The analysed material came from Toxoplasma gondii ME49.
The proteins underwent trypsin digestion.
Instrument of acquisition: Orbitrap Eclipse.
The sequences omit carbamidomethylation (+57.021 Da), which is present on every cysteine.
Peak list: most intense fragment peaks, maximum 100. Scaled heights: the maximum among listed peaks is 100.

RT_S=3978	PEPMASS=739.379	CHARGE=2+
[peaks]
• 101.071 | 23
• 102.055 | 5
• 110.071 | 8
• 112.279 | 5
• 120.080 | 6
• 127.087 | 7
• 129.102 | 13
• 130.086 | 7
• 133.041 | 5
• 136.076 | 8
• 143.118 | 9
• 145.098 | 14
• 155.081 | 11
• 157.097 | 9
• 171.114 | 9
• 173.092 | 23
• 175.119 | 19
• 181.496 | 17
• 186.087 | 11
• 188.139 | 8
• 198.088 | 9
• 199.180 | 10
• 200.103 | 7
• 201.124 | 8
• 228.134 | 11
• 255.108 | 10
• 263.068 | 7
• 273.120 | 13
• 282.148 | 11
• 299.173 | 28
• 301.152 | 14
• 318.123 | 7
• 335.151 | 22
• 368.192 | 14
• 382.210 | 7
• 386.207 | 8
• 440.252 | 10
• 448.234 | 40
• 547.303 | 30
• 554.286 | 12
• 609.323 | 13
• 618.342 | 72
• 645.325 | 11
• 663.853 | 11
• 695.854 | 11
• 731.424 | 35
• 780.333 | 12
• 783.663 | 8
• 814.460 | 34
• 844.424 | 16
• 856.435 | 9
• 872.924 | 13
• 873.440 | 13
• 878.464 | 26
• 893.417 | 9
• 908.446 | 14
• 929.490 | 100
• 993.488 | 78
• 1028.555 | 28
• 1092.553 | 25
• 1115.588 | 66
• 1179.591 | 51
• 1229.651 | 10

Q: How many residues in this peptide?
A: Its length is 13 residues.

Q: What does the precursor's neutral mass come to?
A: With 1.00728 as the proton mass, (m/z − 1.00728) × 2 = 1476.743 Da.

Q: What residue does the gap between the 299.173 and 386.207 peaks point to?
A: Measured gap 87.034 versus residue mass 87.032: a match to serine (S).

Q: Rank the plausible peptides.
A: LGQSVDM(ox)IAVLCR - 0.99

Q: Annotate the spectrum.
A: 101.07 -> immonium Q | 143.12 -> a2 | 171.11 -> b2 | 175.12 -> y1 | 186.09 -> internal-GQ | 255.11 -> internal-GQS-H2O | 273.12 -> internal-GQS | 282.15 -> b3-NH3 | 299.17 -> b3 | 318.12 -> y2-NH3 | 335.15 -> y2 | 368.19 -> b4-H2O | 386.21 -> b4 | 448.23 -> y3 | 547.30 -> y4 | 618.34 -> y5 | 645.33 -> y11-H2O++ | 731.42 -> y6 | 814.46 -> y7-CH4SO | 878.46 -> y7 | 929.49 -> y8-CH4SO | 993.49 -> y8 | 1028.56 -> y9-CH4SO | 1092.55 -> y9 | 1115.59 -> y10-CH4SO | 1179.59 -> y10